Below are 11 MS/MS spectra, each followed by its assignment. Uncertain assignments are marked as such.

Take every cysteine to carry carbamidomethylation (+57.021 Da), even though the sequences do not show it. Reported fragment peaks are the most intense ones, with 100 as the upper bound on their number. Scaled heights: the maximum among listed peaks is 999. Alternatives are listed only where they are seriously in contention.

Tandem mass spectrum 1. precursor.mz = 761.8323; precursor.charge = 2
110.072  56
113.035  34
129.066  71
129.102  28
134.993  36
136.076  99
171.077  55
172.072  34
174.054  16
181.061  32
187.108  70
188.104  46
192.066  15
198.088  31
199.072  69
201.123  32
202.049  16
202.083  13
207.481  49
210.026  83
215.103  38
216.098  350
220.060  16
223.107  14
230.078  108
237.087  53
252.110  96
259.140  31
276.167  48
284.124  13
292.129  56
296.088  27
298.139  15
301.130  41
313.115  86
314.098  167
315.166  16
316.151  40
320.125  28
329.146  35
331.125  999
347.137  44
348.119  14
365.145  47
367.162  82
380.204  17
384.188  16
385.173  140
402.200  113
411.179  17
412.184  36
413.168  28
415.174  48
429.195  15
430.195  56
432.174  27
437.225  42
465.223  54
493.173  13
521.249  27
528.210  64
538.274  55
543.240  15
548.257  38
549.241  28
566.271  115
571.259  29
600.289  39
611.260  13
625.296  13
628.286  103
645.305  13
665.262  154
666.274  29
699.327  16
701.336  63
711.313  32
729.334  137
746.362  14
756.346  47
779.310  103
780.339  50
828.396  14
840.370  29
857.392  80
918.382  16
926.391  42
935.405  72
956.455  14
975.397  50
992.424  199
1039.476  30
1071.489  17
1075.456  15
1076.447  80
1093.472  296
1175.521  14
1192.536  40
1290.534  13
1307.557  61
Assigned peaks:
237.087: y1 +W[+31.9898]
365.145: y2 +Q
528.210: y3 +Y
665.262: y4 +H
779.310: y5 +N
935.405: y7 +GV
992.424: y8 +G
1093.472: y9 +T
1192.536: y10 +V
1307.557: y11 +D
711.313: y12++ +N
216.098: b2 +TN
331.125: b3 +D
430.195: b4 +V
347.137: y2-H2O
348.119: y2-NH3
918.382: y7-NH3
975.397: y8-NH3
1075.456: y9-H2O
1076.447: y9-NH3
1175.521: y10-NH3
1290.534: y11-NH3
198.088: b2-H2O
199.072: b2-NH3
313.115: b3-H2O
314.098: b3-NH3
412.184: b4-H2O
413.168: b4-NH3
571.259: b11-NH3++
188.104: a2
402.200: a4
187.108: int DV-CO
201.123: int VT
202.083: int ND-CO
215.103: int DV
230.078: int ND
252.110: int NH
292.129: int YQ
298.139: int DVT-H2O
301.130: int HY
315.166: int VTGG
316.151: int DVT
329.146: int NDV
415.174: int NHY
110.072: immonium H
136.076: immonium Y
Interpretation: TNDVTGGVNHYQW[+31.9898]
Confidence in the match: 90%
Mods: dioxidation on W13 | Theoretical neutral mass: 1521.6484 Da | Error: +1.1 ppm | Intensity explained: 66% | Residues the ladder does not order: G7-V8

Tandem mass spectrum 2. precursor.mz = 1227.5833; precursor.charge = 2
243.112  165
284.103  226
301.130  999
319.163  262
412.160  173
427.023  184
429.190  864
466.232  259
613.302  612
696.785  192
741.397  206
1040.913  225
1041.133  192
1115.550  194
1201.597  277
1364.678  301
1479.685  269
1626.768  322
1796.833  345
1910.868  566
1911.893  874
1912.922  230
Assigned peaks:
319.163: y3 +GDK
466.232: y4 +F
613.302: y5 +F
741.397: y6 +K
1201.597: y11
1479.685: y13 +N[+0.9840]Y
1626.768: y14 +F
301.130: b2 +WN
429.190: b3 +Q
284.103: b2-NH3
412.160: b3-NH3
243.112: int NQ
Interpretation: WNQINGLFN[+0.9840]YSTGSQKFFGDK selected as M+2
Confidence in the match: 85%
Mods: deamidation on N9 | Theoretical neutral mass: 2451.1495 Da | Intensity explained: 58% | Residues the ladder does not order: W1-N2, I4-L7, N9-Y10, S11-Q15, G19-K21

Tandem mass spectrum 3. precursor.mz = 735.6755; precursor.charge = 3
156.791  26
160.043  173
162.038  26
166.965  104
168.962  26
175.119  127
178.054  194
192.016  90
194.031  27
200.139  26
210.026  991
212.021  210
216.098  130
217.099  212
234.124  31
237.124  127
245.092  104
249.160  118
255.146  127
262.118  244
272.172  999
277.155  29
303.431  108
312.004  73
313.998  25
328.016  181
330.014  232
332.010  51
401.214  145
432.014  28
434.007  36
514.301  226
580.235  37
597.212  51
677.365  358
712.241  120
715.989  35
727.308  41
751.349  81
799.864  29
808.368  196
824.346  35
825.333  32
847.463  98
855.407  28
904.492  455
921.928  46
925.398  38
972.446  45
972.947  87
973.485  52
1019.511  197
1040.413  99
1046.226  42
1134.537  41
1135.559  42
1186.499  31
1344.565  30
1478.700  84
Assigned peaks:
175.119: y1 +R
272.172: y2 +P
401.214: y3 +E
514.301: y4 +I
677.365: y5 +Y
847.463: y7 +GL
904.492: y8 +G
751.349: y14++
808.368: y15++ +N
921.928: y17++ +NI
972.446: y18++ +T
262.118: b2 +FN
255.146: y2-NH3
799.864: y15-NH3++
245.092: b2-NH3
234.124: a2
216.098: int NT
249.160: int LY-CO
277.155: int LY
972.947: y18++ isotope
Interpretation: FNTNINGVSTDNGGLYIEPR plus an aluminium ion in place of three protons (+23.958 Da), site not determined
Confidence in the match: 90%

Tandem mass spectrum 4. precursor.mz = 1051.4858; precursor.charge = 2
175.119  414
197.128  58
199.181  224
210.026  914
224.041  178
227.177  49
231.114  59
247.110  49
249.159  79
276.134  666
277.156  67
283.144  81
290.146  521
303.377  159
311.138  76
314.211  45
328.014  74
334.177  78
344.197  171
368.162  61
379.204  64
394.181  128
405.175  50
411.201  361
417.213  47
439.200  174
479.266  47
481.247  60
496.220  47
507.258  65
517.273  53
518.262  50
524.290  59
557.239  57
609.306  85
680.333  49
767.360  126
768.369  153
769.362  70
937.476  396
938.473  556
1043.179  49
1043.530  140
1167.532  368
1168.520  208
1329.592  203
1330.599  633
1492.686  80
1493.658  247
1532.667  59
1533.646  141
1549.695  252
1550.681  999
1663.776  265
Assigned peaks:
175.119: y1 +R
290.146: y2 +D
517.273: y4 +LN
680.333: y5 +Y
767.360: y6 +S
937.476: y8 +GL
1167.532: y10 +N[+0.9840]D
1330.599: y11 +Y
1493.658: y12 +Y
1550.681: y13 +G
1663.776: y14 +L
276.134: b3 +AGF
439.200: b4 +Y
609.306: b6 +LG
1532.667: y13-H2O
1533.646: y13-NH3
411.201: a4
249.159: int YL-CO
277.156: int YL
283.144: int FY-CO
311.138: int FY
334.177: int YLG
368.162: int GFY
481.247: int GFYL
Interpretation: AGFYLGYYN[+0.9840]DGLSYLNDR
Confidence in the match: 80%
Next best: AGFYLGYYNDGLSYLN[+0.9840]DR - 10%
Same sequence; the site is what is uncertain.

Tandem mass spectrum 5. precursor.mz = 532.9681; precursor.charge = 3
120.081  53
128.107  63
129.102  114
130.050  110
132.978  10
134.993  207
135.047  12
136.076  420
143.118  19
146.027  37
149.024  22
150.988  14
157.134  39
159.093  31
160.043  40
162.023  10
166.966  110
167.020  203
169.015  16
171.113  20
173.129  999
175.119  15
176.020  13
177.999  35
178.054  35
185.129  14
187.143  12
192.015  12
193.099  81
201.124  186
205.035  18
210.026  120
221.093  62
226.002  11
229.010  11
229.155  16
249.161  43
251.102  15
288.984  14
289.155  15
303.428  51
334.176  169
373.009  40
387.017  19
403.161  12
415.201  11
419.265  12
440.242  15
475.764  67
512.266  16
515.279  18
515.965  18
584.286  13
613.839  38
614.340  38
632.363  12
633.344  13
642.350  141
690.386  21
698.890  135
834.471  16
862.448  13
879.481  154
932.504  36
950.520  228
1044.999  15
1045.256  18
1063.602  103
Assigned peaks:
175.119: y1 +R
879.481: y7
440.242: y7++
950.520: y8 +A
475.764: y8++
1063.602: y9 +L
613.839: y10++ +Y
642.350: y11++ +G
698.890: y12++ +L
201.124: b2 +SI
862.448: y7-NH3
932.504: y8-H2O
633.344: y11-H2O++
173.129: a2
143.118: int LG-CO
157.134: int LA-CO
171.113: int LG
185.129: int LA
193.099: int GY-CO
221.093: int GY
334.176: int LGY
136.076: immonium Y
614.340: y10++ isotope
Interpretation: SILGYLAKD[-18.0106]KVDHR
Confidence in the match: 45%
Next best: SILGYLAKDKVD[-18.0106]HR - 45%
Same sequence; the site is what is uncertain.

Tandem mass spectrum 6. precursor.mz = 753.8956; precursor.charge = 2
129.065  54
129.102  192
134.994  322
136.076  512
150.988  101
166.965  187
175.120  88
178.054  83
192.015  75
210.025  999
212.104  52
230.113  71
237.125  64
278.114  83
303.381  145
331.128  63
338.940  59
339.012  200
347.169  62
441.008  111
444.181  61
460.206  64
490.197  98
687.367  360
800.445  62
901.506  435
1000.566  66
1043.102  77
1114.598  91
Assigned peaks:
460.206: y4
687.367: y6 +KV
800.445: y7 +L
901.506: y8 +T
1000.566: y9 +V
1114.598: y10 +N
129.065: b2 +AG
230.113: b3 +T
129.102: y1-H2O
212.104: b3-H2O
490.197: b5-NH3
136.076: immonium Y
Interpretation: AGTYNVTLKVTD[-18.0106]DK
Confidence in the match: 30%
Next best: AGTYNVTLKVTDD[-18.0106]K - 30%; AGTYNVTLKVT[-18.0106]DDK - 25%
Same sequence; the site is what is uncertain.

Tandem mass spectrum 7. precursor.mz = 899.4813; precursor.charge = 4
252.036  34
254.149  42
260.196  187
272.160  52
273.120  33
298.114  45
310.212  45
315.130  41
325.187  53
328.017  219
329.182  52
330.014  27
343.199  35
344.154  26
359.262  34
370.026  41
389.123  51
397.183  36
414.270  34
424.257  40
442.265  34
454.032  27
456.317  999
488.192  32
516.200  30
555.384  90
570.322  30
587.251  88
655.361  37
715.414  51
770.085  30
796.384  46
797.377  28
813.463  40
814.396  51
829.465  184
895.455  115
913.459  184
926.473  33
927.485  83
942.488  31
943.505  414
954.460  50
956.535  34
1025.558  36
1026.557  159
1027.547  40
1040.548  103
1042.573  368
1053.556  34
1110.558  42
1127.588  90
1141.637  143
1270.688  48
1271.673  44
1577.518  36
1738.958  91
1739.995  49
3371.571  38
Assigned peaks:
260.196: y2 +LK
359.262: y3 +V
456.317: y4 +P
555.384: y5 +V
715.414: y6 +C
829.465: y7 +N
943.505: y8 +N
1042.573: y9 +V
1141.637: y10 +V
1270.688: y11 +E
272.160: b3 +LGT
343.199: b4 +A
442.265: b5 +V
570.322: b6 +Q
814.396: b8 +DE
913.459: b9 +V
1026.557: b10 +I
1127.588: b11 +T
813.463: b16++
926.473: y8-NH3
1025.558: y9-NH3
254.149: b3-H2O
325.187: b4-H2O
424.257: b5-H2O
796.384: b8-H2O
797.377: b8-NH3
895.455: b9-H2O
1110.558: b11-NH3
414.270: a5
273.120: int SAN
310.212: int PVL
315.130: int NAE
329.182: int GTAV
344.154: int ASAN
389.123: int NNC
488.192: int VNNC
Interpretation: LGTAVQDEVITSLGKLIGN[+0.9840]ASANAEVVNNCVPVLK
Confidence in the match: 45%
Next best: LGTAVQDEVITSLGKLIGNASAN[+0.9840]AEVVNNCVPVLK - 35%; LGTAVQDEVITSLGKLIGNASANAEVVNNCVPVLK selected as M+1 - 5%
Deamidation and a 13C precursor both add about 1 Da.

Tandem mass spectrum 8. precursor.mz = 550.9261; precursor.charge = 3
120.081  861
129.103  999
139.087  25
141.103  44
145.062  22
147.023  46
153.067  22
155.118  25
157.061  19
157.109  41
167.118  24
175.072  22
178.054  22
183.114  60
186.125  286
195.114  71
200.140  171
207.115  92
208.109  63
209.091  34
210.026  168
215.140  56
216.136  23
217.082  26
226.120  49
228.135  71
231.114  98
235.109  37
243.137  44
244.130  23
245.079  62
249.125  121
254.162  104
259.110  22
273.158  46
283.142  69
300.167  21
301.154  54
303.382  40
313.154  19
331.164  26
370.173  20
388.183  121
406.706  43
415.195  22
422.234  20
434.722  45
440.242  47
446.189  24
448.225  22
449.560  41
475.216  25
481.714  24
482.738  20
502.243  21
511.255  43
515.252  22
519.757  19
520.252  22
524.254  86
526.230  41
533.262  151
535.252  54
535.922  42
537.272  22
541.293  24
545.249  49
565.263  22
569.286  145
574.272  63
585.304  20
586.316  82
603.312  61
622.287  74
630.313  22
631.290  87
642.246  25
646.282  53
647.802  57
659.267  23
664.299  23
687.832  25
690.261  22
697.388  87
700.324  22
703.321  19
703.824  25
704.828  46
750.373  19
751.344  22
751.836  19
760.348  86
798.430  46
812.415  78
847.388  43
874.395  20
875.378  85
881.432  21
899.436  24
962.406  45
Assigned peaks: -
Interpretation: unidentified

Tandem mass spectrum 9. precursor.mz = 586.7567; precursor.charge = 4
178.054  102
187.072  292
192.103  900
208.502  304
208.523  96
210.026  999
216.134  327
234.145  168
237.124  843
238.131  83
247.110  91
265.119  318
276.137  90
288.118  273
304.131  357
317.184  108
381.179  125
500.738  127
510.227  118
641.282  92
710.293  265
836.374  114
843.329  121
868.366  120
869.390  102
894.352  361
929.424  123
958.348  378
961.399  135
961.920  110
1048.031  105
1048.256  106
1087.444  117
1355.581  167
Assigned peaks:
234.145: y2 +SK
381.179: y3 +M[+15.9949]
510.227: y4 +E
843.329: y6 +W[+31.9898]D
958.348: y7 +D
868.366: y14++
961.399: y16++ +GE
641.282: y16+++
710.293: b7
216.134: y2-H2O
317.184: y3-CH4SO
894.352: y7-CH4SO
1355.581: y11-CH4SO
836.374: y14-CH4SO++
304.131: b3-H2O
288.118: int TGE
Interpretation: GTYTGETSKGEFKDW[+31.9898]DEM[+15.9949]SK
Confidence in the match: 40%

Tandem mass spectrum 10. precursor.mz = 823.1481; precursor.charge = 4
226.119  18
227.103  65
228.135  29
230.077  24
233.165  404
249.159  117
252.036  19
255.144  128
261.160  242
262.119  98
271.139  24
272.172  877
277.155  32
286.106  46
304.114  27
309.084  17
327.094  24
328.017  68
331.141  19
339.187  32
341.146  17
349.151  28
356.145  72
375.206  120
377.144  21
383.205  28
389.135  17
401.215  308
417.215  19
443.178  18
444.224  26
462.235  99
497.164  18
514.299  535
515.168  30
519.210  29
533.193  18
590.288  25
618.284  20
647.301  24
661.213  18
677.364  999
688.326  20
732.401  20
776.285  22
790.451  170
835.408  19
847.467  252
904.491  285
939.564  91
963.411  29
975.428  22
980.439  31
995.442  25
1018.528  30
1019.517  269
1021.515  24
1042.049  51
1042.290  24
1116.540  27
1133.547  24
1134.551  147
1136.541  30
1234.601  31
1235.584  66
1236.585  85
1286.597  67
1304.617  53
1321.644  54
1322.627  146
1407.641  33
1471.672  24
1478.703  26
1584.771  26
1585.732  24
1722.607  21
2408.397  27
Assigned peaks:
272.172: y2 +PR
401.215: y3 +E
514.299: y4 +I
677.364: y5 +Y
339.187: y5++
790.451: y6 +L
847.467: y7 +G
904.491: y8 +G
1019.517: y9 +N[+0.9840]
1134.551: y10 +D
1235.584: y11 +T
1322.627: y12 +S
1478.703: y14 +GV
261.160: b2 +IF
375.206: b3 +N
462.235: b4 +S
688.326: b6 +PE
980.439: b8 +EY
255.144: y2-NH3
383.205: y3-H2O
1116.540: y10-H2O
1304.617: y12-H2O
444.224: b4-H2O
963.411: b8-NH3
233.165: a2
227.103: int PE
228.135: int NI
230.077: int N[+0.9840]GG
249.159: int LY-CO
262.119: int FN
271.139: int NGV
277.155: int LY
286.106: int STD-H2O
304.114: int STD
331.141: int FNS-H2O
349.151: int FNS
356.145: int PEE
443.178: int SPEE
519.210: int PEEY
647.301: int PEEYK
1236.585: y11 isotope
Interpretation: IFNSPEEYKFNTNINGVSTDN[+0.9840]GGLYIEPR
Confidence in the match: 95%
Mods: deamidation on N21 | Theoretical neutral mass: 3288.5575 Da | Error: +1.8 ppm | Intensity explained: 85% | Residues the ladder does not order: I1-F2, P5-E6, E7-Y8, K9-N15, G16-V17, P28-R29

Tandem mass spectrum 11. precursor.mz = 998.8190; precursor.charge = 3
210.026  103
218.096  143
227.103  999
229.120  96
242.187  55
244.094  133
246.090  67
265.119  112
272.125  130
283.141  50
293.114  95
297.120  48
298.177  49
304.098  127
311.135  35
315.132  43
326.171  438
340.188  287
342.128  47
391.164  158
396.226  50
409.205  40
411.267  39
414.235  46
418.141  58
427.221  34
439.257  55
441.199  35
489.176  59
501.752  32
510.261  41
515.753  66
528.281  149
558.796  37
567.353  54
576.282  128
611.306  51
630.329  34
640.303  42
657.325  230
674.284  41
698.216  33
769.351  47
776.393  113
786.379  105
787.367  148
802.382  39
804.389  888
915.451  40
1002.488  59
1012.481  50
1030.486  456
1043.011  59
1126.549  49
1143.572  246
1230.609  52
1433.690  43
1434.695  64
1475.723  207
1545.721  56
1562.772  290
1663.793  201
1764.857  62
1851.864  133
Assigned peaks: -
Interpretation: no reliable match

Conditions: Protein digestion was performed with trypsin. These are HCD spectra acquired on Q Exactive HF.